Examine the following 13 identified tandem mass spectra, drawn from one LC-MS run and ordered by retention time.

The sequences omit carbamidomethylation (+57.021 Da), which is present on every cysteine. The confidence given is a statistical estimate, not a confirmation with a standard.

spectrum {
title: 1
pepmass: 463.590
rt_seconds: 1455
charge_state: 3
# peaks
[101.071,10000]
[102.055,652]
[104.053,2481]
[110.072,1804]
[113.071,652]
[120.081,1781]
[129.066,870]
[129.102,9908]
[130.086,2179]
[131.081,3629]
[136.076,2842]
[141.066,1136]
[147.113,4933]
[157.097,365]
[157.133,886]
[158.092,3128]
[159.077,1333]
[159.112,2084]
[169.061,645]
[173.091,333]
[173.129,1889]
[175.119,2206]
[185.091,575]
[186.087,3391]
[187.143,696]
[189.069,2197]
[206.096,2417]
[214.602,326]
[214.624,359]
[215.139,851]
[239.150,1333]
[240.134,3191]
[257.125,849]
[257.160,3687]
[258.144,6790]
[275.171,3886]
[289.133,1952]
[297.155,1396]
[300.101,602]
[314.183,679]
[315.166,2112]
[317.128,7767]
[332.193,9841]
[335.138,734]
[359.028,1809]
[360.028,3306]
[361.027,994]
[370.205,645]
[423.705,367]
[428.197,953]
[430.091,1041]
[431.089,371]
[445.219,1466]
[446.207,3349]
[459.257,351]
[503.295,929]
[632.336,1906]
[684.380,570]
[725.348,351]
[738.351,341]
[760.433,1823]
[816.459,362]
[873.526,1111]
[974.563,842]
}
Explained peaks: 175.119 y1, 503.295 y4, 632.336 y5, 760.433 y6, 873.526 y7, 974.563 y8, 159.077 b2, 158.092 y1-NH3, 141.066 b2-H2O, 131.081 a2, 101.071 imm Q, 102.055 imm E
Call: SANAATLKEVQTR, 90%
Calculated mass: 1387.7419 Da; Neutral mass: 1387.748 Da; Order taken from the database: S1-A2, N3-A5, V10-T12

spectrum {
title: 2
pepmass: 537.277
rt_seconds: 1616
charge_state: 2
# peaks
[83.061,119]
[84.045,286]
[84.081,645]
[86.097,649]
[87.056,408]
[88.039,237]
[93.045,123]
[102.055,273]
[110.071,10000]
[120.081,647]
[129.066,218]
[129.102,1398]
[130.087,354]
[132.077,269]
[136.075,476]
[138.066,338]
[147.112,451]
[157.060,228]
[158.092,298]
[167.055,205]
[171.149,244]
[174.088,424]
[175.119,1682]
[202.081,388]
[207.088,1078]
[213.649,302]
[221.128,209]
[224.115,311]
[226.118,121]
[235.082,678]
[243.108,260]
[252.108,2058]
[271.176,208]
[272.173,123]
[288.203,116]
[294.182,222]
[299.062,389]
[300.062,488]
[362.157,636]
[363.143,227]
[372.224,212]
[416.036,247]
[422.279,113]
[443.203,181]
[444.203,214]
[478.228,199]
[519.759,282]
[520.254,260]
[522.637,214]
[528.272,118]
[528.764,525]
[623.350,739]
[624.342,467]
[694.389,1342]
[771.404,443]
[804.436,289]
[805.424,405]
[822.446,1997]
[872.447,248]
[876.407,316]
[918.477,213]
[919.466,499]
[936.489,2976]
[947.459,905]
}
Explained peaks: 175.119 y1, 288.203 y2, 623.350 y5, 694.389 y6, 822.446 y7, 936.489 y8, 252.108 b2, 158.092 y1-NH3, 271.176 y2-NH3, 372.224 y3-NH3, 804.436 y7-H2O, 805.424 y7-NH3, 918.477 y8-H2O, 919.466 y8-NH3, 235.082 b2-NH3, 362.157 b3-H2O, 363.143 b3-NH3, 224.115 a2, 528.272 parent-H2O++, 528.764 parent-NH3++, 243.108 NQ internal, 84.045 imm Q-NH3, 86.097 imm L/I, 87.056 imm N, 110.071 imm H, 120.081 imm F
Call: HNQASFTLR, 99%
Calculated mass: 1072.5414 Da; Neutral mass: 1072.539 Da; Order taken from the database: S5-T7

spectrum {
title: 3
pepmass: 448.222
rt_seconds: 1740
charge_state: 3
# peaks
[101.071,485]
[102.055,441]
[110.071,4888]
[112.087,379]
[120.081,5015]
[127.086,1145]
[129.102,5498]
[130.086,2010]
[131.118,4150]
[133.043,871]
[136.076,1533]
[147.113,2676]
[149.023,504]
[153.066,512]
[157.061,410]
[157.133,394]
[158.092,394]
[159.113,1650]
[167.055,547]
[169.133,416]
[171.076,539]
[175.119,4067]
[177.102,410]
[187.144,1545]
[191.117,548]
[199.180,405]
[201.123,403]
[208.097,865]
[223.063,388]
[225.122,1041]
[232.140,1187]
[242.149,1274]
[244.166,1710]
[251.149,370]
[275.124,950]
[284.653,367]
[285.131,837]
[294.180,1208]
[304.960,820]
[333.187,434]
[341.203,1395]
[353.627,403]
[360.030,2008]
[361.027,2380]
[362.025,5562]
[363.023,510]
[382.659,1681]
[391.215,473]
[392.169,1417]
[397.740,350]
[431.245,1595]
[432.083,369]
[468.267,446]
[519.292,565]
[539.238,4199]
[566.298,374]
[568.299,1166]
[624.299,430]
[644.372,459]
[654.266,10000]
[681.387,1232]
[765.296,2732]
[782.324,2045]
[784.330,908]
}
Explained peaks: 147.113 y1, 294.180 y2, 431.245 y3, 568.299 y4, 284.653 y4++, 681.387 y5, 397.740 y6++, 129.102 y1-H2O, 130.086 y1-NH3, 102.055 imm E, 110.071 imm H, 120.081 imm F
Call: NSM[Oxidation]EALIHHFK, 99%
Calculated mass: 1341.6500 Da; Neutral mass: 1341.644 Da; Order taken from the database: N1-A5

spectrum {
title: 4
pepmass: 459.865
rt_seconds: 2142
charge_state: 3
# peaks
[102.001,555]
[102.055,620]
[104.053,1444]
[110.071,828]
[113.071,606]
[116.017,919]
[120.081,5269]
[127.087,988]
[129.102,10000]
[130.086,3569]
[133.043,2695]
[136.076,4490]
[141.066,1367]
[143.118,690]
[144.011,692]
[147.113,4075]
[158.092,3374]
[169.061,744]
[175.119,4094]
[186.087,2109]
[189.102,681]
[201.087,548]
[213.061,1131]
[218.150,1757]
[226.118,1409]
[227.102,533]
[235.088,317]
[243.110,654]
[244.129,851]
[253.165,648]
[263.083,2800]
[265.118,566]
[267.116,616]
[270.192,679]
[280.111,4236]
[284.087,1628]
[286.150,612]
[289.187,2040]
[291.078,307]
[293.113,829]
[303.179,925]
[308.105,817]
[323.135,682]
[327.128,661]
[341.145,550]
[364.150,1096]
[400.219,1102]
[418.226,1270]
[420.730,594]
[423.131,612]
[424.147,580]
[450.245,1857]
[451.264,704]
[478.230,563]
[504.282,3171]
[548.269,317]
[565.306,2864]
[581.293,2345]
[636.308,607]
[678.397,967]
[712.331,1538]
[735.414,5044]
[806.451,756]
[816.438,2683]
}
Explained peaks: 147.113 y1, 218.150 y2, 289.187 y3, 418.226 y4, 581.293 y5, 712.331 y6, 478.230 y8++, 308.105 b2, 423.131 b3, 129.102 y1-H2O, 130.086 y1-NH3, 400.219 y4-H2O, 133.043 a1, 280.111 a2, 364.150 YEA internal, 102.055 imm E, 104.053 imm M, 120.081 imm F, 136.076 imm Y
Call: CFDDKMYEAAK, 99%
Calculated mass: 1376.5741 Da; Neutral mass: 1376.573 Da; Order taken from the database: C1-F2, D4-K5

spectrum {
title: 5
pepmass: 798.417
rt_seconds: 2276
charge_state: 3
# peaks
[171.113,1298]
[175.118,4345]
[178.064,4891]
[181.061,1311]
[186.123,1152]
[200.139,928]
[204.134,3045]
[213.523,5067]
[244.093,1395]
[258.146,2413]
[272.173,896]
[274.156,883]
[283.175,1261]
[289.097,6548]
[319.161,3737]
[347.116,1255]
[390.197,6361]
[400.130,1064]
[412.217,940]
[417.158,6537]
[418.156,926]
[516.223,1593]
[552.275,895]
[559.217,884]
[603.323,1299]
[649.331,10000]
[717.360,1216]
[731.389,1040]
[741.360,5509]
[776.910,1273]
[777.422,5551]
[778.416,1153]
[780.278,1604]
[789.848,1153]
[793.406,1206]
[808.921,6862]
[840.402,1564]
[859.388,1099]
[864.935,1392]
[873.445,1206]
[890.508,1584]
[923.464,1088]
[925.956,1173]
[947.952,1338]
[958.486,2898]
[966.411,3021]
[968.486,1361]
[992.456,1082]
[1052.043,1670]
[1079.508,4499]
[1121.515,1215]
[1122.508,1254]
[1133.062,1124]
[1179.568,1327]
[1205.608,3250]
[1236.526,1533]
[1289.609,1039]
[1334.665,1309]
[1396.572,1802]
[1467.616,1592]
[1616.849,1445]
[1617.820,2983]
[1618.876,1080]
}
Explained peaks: 204.134 y2, 552.275 y6, 649.331 y7, 890.508 y9, 1205.608 y12, 603.323 y12++, 1334.665 y13, 873.445 y17++, 958.486 y19++, 1133.062 y22++, 777.422 b7, 1616.849 b15, 808.921 b15++, 186.123 y2-H2O, 864.935 y17-NH3++, 274.156 b2-H2O, 258.146 SVA internal, 283.175 PGK internal, 412.217 EPGK internal
Call: KYSVAVEPGKEGEEIKPGSFGGK, 99%
Calculated mass: 2392.2274 Da; Neutral mass: 2392.229 Da; Order taken from the database: Y2-V4, A5-V6, P8-K10, G12-E14, G18-G21, G22-K23

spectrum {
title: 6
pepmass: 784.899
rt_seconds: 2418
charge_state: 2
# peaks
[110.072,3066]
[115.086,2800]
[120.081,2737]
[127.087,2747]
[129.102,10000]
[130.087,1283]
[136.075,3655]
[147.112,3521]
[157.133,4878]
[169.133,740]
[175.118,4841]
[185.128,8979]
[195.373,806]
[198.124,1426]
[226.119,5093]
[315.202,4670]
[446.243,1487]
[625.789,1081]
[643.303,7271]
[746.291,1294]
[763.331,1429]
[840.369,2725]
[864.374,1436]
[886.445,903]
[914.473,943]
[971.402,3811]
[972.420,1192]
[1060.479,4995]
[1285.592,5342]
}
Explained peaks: 147.112 y1, 315.202 y3, 446.243 y4, 1060.479 y10, 1285.592 y12, 643.303 y12++, 185.128 b2, 129.102 y1-H2O, 130.087 y1-NH3, 157.133 a2, 198.124 PQ-CO internal, 226.119 PQ internal, 110.072 imm H
Call: ALVPQSSATMHMPAK, 90%
Calculated mass: 1567.7851 Da; Neutral mass: 1567.783 Da; Order taken from the database: A1-L2, P4-Q5, S6-H11, P13-A14

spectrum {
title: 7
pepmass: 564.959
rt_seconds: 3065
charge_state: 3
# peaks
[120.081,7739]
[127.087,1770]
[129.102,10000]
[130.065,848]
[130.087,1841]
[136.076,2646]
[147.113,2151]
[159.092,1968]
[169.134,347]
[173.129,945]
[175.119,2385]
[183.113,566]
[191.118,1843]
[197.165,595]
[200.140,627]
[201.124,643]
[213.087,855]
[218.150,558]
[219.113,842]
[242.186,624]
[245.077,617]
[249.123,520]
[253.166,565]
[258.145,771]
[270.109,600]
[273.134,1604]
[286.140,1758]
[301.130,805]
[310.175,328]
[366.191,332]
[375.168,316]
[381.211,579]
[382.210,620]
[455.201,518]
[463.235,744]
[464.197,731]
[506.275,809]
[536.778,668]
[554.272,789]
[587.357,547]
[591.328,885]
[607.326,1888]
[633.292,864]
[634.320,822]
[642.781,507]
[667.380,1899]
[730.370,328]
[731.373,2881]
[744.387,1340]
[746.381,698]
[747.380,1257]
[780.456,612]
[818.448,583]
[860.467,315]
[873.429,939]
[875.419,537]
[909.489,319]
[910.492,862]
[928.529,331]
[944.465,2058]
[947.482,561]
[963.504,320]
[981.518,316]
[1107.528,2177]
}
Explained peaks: 147.113 y1, 218.150 y2, 463.235 y4, 591.328 y5, 818.448 y7, 242.186 b2, 633.292 b5, 746.381 b6, 875.419 b7, 129.102 y1-H2O, 130.087 y1-NH3, 200.140 y2-H2O, 201.124 y2-NH3
Call: KLM[Oxidation]DEIENLKNMAK, 90%
Calculated mass: 1691.8586 Da; Neutral mass: 1691.855 Da; Order taken from the database: K1-L2, M3-E5, N8-L9, N11-M12

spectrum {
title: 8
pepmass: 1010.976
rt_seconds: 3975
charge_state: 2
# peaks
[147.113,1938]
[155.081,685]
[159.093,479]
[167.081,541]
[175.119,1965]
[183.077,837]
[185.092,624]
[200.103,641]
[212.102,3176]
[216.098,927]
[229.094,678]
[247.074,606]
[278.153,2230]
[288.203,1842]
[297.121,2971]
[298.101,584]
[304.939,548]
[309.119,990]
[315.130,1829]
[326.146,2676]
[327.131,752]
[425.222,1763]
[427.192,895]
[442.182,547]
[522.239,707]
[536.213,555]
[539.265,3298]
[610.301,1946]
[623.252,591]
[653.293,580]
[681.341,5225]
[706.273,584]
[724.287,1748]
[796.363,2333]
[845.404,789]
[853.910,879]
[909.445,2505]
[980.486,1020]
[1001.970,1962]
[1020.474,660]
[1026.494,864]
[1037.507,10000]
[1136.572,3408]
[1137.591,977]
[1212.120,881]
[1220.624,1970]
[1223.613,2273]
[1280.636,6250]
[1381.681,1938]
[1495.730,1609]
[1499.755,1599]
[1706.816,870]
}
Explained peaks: 147.113 y1, 278.153 y2, 425.222 y3, 539.265 y4, 610.301 y5, 681.341 y6, 796.363 y7, 909.445 y8, 980.486 y9, 1037.507 y10, 1136.572 y11, 1223.613 y12, 1280.636 y13, 1381.681 y14, 1495.730 y15, 1706.816 y17, 853.910 y17++, 200.103 b2, 315.130 b3, 522.239 y4-NH3, 1020.474 y10-NH3, 845.404 y17-NH3++, 183.077 b2-NH3, 297.121 b3-H2O, 298.101 b3-NH3, 724.287 b7-NH3, 1001.970 parent-H2O++, 212.102 PN internal, 216.098 NT internal, 229.094 NN internal, 326.146 PNN internal, 327.131 DPN internal, 427.192 PNNT internal
Call: QADPNNTGSVGALDAANFMK, 99%
Calculated mass: 2019.9320 Da; Neutral mass: 2019.937 Da; Order taken from the database: Q1-A2, P4-N5

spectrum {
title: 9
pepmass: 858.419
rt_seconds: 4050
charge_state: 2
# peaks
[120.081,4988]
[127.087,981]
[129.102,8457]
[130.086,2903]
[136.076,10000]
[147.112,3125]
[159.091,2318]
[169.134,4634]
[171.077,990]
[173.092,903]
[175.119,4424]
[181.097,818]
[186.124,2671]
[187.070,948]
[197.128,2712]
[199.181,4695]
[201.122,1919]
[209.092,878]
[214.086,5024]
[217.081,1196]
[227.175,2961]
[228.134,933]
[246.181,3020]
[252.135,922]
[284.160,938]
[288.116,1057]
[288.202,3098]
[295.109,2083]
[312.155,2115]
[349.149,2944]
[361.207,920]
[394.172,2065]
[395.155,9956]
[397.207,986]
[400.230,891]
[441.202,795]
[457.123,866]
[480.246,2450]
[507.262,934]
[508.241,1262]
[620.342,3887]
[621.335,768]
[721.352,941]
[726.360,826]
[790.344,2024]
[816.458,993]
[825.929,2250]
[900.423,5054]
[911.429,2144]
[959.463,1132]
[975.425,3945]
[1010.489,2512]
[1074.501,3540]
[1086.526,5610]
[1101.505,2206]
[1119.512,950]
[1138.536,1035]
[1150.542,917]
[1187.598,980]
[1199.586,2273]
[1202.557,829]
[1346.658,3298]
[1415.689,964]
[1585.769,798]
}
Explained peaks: 147.112 y1, 790.344 y6, 975.425 y8, 1074.501 y9, 1202.557 y10, 227.175 b2, 129.102 y1-H2O, 130.086 y1-NH3, 911.429 y8-CH4SO, 1010.489 y9-CH4SO, 199.181 a2, 120.081 imm F, 136.076 imm Y
Call: LLSEAQVNAAM[Oxidation]DYFK, 90%
Calculated mass: 1714.8236 Da; Neutral mass: 1714.823 Da; Order taken from the database: S3-A5, N8-A9, A10-F14

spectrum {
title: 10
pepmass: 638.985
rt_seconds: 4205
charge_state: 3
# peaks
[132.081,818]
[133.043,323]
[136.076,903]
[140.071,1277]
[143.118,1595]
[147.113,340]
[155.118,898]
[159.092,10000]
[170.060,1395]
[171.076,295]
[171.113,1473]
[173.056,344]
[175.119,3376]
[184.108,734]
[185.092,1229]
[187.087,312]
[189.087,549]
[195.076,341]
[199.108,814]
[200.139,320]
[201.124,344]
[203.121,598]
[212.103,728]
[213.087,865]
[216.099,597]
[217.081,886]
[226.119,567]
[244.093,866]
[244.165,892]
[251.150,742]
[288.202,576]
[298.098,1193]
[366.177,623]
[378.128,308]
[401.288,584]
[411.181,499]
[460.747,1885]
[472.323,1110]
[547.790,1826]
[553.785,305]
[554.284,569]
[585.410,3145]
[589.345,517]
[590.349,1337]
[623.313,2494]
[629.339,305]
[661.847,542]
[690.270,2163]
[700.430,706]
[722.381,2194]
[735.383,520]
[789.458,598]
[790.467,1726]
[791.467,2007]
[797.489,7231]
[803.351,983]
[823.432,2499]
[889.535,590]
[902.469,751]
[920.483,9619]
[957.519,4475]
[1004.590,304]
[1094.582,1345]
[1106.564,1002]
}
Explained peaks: 175.119 y1, 288.202 y2, 401.288 y3, 472.323 y4, 585.410 y5, 700.430 y6, 797.489 y7, 957.519 y8, 1094.582 y9, 547.790 y9++, 661.847 y11++, 735.383 y12++, 212.103 b2-H2O, 213.087 b2-NH3, 690.270 b6-H2O, 803.351 b7-H2O, 366.177 DIH internal, 378.128 DFD internal, 411.181 IHC internal, 133.043 imm C(cam)
Call: QTTDFDIHCPDLALIR, 99%
Calculated mass: 1913.9305 Da; Neutral mass: 1913.933 Da; Order taken from the database: Q1-D4, D6-I7

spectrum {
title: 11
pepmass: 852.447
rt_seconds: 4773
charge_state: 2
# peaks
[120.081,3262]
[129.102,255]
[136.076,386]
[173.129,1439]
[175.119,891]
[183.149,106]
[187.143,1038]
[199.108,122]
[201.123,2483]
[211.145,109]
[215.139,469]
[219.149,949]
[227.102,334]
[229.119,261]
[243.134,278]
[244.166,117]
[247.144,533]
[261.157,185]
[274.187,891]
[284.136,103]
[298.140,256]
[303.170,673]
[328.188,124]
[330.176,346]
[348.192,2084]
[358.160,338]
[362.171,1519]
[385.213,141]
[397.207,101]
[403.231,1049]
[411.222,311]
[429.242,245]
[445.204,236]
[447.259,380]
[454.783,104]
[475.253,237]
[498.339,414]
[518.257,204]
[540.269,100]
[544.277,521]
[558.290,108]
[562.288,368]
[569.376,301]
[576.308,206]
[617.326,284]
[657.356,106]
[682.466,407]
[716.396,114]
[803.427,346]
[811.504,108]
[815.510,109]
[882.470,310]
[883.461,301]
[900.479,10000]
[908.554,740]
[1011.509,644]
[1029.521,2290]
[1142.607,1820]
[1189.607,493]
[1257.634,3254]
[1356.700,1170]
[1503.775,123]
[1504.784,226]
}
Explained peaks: 175.119 y1, 274.187 y2, 403.231 y3, 518.257 y4, 617.326 y5, 716.396 y6, 803.427 y7, 900.479 y8, 1029.521 y9, 1142.607 y10, 1257.634 y11, 1356.700 y12, 1503.775 y13, 201.123 b2, 348.192 b3, 447.259 b4, 562.288 b5, 882.470 y8-H2O, 1011.509 y9-H2O, 544.277 b5-H2O, 657.356 b6-H2O, 883.461 b8-H2O, 173.129 a2, 199.108 EP-CO internal, 215.139 LE-CO internal, 219.149 FV-CO internal, 227.102 EP internal, 229.119 DL internal, 243.134 LE internal, 247.144 FV internal, 328.188 VDL internal, 358.160 DLE internal, 362.171 FVD internal, 475.253 LFVD internal, 120.081 imm F
Call: SLFVDLEPSVVDEVR, 99%
Calculated mass: 1702.8778 Da; Neutral mass: 1702.879 Da; Order taken from the database: S1-L2

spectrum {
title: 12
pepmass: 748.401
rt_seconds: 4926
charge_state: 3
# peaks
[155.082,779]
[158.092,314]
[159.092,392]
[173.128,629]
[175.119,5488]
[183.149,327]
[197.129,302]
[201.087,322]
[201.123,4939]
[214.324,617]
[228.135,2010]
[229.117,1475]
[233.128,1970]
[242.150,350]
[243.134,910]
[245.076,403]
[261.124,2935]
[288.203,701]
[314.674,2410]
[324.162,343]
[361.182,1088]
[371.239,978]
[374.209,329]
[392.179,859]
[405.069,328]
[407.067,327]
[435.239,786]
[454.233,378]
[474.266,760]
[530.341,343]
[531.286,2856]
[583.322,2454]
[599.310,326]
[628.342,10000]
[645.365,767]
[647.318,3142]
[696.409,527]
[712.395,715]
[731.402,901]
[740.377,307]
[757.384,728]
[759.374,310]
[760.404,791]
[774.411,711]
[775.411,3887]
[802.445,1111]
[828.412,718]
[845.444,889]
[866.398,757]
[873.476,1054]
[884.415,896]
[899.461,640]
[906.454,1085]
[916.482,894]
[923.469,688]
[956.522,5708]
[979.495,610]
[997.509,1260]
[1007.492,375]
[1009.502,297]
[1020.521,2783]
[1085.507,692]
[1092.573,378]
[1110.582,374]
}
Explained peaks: 175.119 y1, 435.239 y3, 647.318 y5, 324.162 y5++, 760.404 y6, 923.469 y7, 1020.521 y8, 201.087 b2, 884.415 b8, 997.509 b9, 1110.582 b10, 158.092 y1-NH3, 371.239 y3-CH4SO, 583.322 y5-CH4SO, 696.409 y6-CH4SO, 956.522 y8-CH4SO, 866.398 b8-H2O, 979.495 b9-H2O, 1092.573 b10-H2O, 374.209 LPY internal
Call: EATKYFGSLLLPYIPDIM[Oxidation]R, 99%
Calculated mass: 2242.1708 Da; Neutral mass: 2242.181 Da; Order taken from the database: E1-A2, T3-S8, P15-D16, I17-M18

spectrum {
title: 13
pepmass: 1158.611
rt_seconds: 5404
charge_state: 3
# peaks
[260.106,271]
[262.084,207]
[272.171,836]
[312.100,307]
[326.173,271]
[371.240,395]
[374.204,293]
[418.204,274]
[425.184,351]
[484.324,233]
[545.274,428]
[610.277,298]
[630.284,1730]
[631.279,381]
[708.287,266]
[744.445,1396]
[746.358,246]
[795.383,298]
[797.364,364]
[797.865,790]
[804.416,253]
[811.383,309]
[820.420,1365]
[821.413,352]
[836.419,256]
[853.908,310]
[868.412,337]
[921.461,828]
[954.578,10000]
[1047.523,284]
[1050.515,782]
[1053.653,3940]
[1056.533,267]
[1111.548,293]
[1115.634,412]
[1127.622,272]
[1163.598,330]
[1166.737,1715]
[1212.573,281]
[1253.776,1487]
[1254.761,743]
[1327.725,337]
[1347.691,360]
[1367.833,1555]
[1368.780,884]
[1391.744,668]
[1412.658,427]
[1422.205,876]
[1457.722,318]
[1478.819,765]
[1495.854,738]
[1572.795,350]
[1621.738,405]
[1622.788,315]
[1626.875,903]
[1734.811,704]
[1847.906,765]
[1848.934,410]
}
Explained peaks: 272.171 y2, 371.240 y3, 484.324 y4, 744.445 y6, 954.578 y8, 1053.653 y9, 1166.737 y10, 1253.776 y11, 1495.854 y13, 1626.875 y14, 1391.744 y24++, 545.274 b5, 1621.738 b14, 811.383 b14++, 1734.811 b15, 1847.906 b16, 1478.819 y13-NH3, 260.106 MQ internal, 262.084 M[Oxidation]N internal
Call: LAM[Oxidation]NVM[Oxidation]EGEVDRLMLLMQNSIVPLPYIVPR, 85%; alternatively LAM[Oxidation]NVMEGEVDRLM[Oxidation]LLMQNSIVPLPYIVPR, 5%
Calculated mass: 3472.7954 Da; Neutral mass: 3472.811 Da; Order taken from the database: L1-V5, E7-M14, Q18-N19, P23-L24, P25-Y26, P29-R30

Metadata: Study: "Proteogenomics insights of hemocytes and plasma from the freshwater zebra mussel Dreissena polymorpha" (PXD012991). Material from Dreissena polymorpha was analysed. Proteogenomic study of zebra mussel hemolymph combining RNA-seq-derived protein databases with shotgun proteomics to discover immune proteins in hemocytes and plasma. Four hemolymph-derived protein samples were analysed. The peptides come from proteins digested with trypsin. Analysis was carried out on Q Exactive.